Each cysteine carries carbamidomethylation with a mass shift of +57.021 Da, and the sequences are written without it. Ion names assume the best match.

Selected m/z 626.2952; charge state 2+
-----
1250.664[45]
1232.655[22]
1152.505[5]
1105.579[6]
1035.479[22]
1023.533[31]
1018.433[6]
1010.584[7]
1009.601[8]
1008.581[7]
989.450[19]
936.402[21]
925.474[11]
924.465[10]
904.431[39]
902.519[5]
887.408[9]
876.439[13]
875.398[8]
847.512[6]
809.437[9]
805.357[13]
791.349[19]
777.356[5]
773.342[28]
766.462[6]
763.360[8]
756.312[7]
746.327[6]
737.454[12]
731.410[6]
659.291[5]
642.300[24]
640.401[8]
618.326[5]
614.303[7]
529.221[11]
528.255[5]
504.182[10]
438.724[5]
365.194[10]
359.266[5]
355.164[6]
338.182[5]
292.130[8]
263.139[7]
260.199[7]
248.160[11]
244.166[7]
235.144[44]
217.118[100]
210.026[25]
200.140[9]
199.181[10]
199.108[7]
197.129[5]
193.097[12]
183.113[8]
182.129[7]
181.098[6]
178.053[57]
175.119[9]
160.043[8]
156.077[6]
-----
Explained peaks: 217.118 y2 +PT | 989.450 y8 | 1152.505 y9 +Y | 263.139 b2 +VY | 791.349 b6 | 904.431 b7 +L | 1035.479 b8 +M | 199.108 y2-H2O | 773.342 b6-H2O | 887.408 b7-NH3 | 235.144 a2 | 876.439 a7 | 365.194 internal NHL | 528.255 internal YNHL
Ranking:
  VYNYNHLMPT, firm, 99%
Mods: none | Formula: C57H82N14O16S | Matched intensity: 37% | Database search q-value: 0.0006 | From protein: Large ribosomal subunit protein eL27 (Rpl27, P61358) | Protein's organism: Mus musculus | Residues the ladder does not order: N3-H6, P9-T10

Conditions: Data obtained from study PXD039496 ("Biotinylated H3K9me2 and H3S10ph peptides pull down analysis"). The analysed material came from Mus musculus. The sample: strain: EGFP-SSC cell line; material: spermatogonial stem cell lysate; treatment: H3S10ph peptide bait; time: 48 h differentiation co-culture; extract: biotin-streptavidin peptide pull-down, on-bead digest. Cleaved with trypsin. The instrument was Orbitrap Fusion Lumos. Multiply charged fragments may be listed at their singly charged m/z, since the data were charge-deconvoluted.